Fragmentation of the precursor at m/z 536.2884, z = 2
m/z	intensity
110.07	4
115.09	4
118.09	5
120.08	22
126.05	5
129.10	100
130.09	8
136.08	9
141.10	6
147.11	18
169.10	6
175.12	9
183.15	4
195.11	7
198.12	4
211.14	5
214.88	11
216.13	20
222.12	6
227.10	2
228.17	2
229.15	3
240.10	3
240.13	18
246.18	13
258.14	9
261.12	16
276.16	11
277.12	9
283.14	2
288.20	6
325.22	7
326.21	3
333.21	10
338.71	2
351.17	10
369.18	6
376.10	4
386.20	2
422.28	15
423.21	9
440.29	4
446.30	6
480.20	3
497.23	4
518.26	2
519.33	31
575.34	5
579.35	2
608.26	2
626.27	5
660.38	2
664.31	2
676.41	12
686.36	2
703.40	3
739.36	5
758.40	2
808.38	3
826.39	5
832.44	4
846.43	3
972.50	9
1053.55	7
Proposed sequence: (-17.03)-QKEQELSKV
Certainty: confident, 99%
Monoisotopic mass: 1070.5608 Da
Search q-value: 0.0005
Ions assigned:
m/z 118.09: y1
m/z 246.18: y2
m/z 333.21: y3
m/z 446.30: y4
m/z 575.34: y5
m/z 703.40: y6
m/z 832.44: y7
m/z 240.13: b2
m/z 369.18: b3
m/z 497.23: b4
m/z 626.27: b5
m/z 739.36: b6
m/z 826.39: b7
m/z 228.17: y2-H2O
m/z 229.15: y2-NH3
m/z 686.36: y6-NH3
m/z 222.12: b2-H2O
m/z 351.17: b3-H2O
m/z 480.20: b4-NH3
m/z 608.26: b5-H2O
m/z 808.38: b7-H2O

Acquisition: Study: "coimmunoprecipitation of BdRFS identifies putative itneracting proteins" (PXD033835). The biological material was derived from Brachypodium distachyon. The study looks for proteins that interact with the Brachypodium distachyon Regulator of Stress and Flowering protein (BdRFS) in healthy leaf tissue. An N-terminally His-SUMO-tagged BdRFS, truncated by its first 45 residues to make it soluble, was used as bait for co-immunoprecipitation, and the eluted proteins were identified by LC-MS/MS. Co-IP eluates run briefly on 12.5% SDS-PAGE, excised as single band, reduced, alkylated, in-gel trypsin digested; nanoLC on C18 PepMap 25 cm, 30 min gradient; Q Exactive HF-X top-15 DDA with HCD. Experimental condition: material: leaf; health: healthy; extract: co-immunoprecipitation eluate, in-gel trypsin digest. The proteins were cleaved with trypsin. Fragment peaks have been charge-reduced to 1+ wherever their charge could be determined.